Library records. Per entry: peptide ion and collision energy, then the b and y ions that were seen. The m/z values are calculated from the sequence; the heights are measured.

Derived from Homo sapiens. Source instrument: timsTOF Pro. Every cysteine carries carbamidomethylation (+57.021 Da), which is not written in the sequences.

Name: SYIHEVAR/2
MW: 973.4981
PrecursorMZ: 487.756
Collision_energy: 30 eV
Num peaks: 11
246.1561 6 y2
251.1026 11 b2
345.2245 39 y3
364.1867 7 b3
474.2671 22 y4
501.2456 8 b4
611.3260 100 y5
630.2882 11 b5
724.4100 35 y6
729.3566 5 b6
887.4734 9 y7

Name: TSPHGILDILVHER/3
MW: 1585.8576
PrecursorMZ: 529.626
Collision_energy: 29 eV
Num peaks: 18
304.1616 28 y2
327.1901 87 y5++
441.2205 60 y3
524.2953 58 b10++
540.2889 72 y4
582.8404 42 y10++
593.3042 30 b6
651.3699 38 y11++
653.3729 71 y5
699.8962 100 y12++
706.3882 52 b7
766.4570 48 y6
821.4152 73 b8
881.4839 38 y7
934.4993 26 b9
994.5680 44 y8
1107.6521 5 y9
1164.6736 24 y10

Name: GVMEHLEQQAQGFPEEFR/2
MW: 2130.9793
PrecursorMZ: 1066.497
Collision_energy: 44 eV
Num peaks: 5
667.3232 41 b6
677.3253 40 y5
824.3937 100 y6
924.4244 53 b8
1123.5200 14 b10

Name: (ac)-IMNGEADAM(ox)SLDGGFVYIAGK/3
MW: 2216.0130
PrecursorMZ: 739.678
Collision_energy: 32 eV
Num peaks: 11
275.1714 56 y3
388.2554 82 y4
551.3188 100 y5
650.3872 43 y6
780.3741 59 y15++
797.4556 61 y7
854.4771 49 y8
911.4985 54 y9
1026.5255 72 y10
1139.6095 31 y11
1226.6416 47 y12

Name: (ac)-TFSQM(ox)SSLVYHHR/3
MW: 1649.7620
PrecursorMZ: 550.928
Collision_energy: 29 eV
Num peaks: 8
312.1779 69 y2
449.2368 100 y3
612.3001 98 y4
670.3030 80 b11++
711.3685 77 y5
754.3592 21 y12++
940.4081 34 b8
1202.5398 96 b10

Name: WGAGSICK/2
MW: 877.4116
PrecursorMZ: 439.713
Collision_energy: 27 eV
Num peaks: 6
307.1435 100 y2
420.2275 39 y3
507.2596 33 y4
564.2810 28 y5
635.3181 12 y6
692.3396 80 y7

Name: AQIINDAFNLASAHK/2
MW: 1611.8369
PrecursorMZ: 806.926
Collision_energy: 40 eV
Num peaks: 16
284.1717 91 y2
313.1870 94 b3
355.2088 46 y3
426.2711 100 b4
442.2408 61 y4
513.2780 56 y5
626.3621 71 y6
655.3409 78 b6
740.4050 44 y7
873.4465 43 b8
887.4734 24 y8
958.5105 43 y9
1073.5375 7 y10
1187.5803 61 y11
1300.6644 70 y12
1413.7485 40 y13

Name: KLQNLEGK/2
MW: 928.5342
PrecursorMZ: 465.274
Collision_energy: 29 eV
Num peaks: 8
333.1768 73 y3
370.2449 96 b3
446.2609 59 y4
484.2878 60 b4
560.3038 100 y5
688.3624 87 y6
726.4145 53 b6
801.4465 59 y7

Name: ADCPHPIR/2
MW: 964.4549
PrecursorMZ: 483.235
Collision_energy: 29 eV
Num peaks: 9
347.1020 52 b3
385.2558 91 y3
444.1548 37 b4
522.3147 100 y4
581.2137 64 b5
619.3674 52 y5
779.3981 35 y6
791.3505 58 b7
894.4250 29 y7

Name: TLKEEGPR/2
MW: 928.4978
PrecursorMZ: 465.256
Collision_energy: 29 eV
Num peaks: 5
329.1932 32 y3
458.2358 18 y4
587.2784 100 y5
715.3734 36 y6
828.4574 28 y7

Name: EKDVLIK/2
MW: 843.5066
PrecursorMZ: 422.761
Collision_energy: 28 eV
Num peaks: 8
260.1969 68 y2
373.1718 52 b3
373.2809 35 y3
472.2402 48 b4
472.3493 52 y4
585.3243 45 b5
587.3763 100 y5
715.4713 19 y6

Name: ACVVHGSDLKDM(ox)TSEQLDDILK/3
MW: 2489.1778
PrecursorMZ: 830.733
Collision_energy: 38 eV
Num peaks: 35
232.0750 84 b2
331.1435 81 b3
373.2809 76 y3
430.2119 48 b4
470.2213 81 b9++
487.2637 55 y8++
488.3079 73 y4
567.2708 56 b5
603.3348 80 y5
624.2922 47 b6
665.2999 71 b12++
711.3243 49 b7
712.3347 59 y12++
715.8238 90 b13++
716.4189 51 y6
759.3398 77 b14++
776.3821 98 y13++
823.8611 34 b15++
826.3512 45 b8
832.9242 71 y14++
844.4775 65 y7
887.8904 99 b16++
933.9537 90 y16++
939.4353 48 b9
962.4644 92 y17++
973.5201 42 y8
1001.9459 94 b18++
1030.9939 54 y18++
1059.4594 90 b19++
1060.5521 100 y9
1080.5281 47 y19++
1130.0623 56 y20++
1161.5997 66 y10
1308.6351 54 y11
1423.6621 15 y12

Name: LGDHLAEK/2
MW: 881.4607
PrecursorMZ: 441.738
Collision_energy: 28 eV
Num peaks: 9
286.1397 100 b3
347.1925 46 y3
423.1987 46 b4
460.2766 44 y4
536.2827 49 b5
607.3198 40 b6
712.3624 43 y6
736.3624 32 b7
769.3839 32 y7

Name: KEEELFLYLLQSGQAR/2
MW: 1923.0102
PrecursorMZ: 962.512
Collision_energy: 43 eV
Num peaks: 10
374.2146 54 y3
629.3141 69 b5
759.4108 54 y7
776.3825 100 b6
872.4948 59 y8
889.4666 74 b7
1035.5582 45 y9
1165.6140 18 b9
1278.6980 62 b10
1295.7107 53 y11